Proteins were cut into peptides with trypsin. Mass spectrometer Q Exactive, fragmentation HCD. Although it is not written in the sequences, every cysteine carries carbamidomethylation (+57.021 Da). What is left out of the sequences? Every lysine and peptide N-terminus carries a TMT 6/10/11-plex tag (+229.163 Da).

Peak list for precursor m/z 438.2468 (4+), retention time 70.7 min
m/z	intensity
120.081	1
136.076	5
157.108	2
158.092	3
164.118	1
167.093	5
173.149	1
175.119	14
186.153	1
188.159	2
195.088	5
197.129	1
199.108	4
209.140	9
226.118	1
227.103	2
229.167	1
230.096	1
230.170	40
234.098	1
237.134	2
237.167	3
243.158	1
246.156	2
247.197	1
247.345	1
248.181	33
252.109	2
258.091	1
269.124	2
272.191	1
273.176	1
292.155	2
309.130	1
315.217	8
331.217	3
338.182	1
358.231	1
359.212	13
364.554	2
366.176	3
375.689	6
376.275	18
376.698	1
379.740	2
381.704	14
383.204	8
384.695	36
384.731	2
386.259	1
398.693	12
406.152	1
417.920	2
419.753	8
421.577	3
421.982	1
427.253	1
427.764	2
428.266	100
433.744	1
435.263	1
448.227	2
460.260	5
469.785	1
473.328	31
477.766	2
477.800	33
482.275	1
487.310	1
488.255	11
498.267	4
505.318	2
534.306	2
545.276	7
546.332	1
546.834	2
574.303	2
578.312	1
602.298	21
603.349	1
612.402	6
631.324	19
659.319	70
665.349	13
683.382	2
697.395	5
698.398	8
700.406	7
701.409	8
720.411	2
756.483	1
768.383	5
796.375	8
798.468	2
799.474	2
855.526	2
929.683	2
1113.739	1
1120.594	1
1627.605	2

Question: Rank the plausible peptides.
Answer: EEGGGHVPERPK
Certainty: very strong, 99%

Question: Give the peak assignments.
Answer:
428.266 y5^2+
659.319 b5
230.170 intact tag
477.800 y6^2+
473.328 y2
602.298 b4
631.324 a5
376.275 y1
359.212 b1
398.693 b6^2+
488.255 b2
209.140 int HV-28
315.217 y3^2+
796.375 b6
383.204 int PER
419.753 y5-17^2+
545.276 b3
612.402 y3-17
195.088 int GH
460.260 a2
768.383 a6
167.093 int GH-28
199.108 int PE-28
331.217 a1
237.167 y2^2+
421.577 y10^3+
237.134 int HV
379.740 y4^2+
574.303 a4
227.103 int PE
252.109 int GGH
855.526 y5
546.834 y7^2+ isotope
364.554 y7^3+
448.227 b7^2+
546.332 y7^2+
603.349 y9^2+
309.130 int GGGH
482.275 int VPER
433.744 parent-18^4+
197.129 int VP

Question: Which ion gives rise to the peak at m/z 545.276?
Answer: At m/z 545.276 the ion is b3, which denotes the first 3 residues (EEG), charge 1+.

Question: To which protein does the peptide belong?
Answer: Lymphocyte-specific protein 1 (LSP1, P33241), residues 49 to 60.

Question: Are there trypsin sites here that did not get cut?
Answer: No.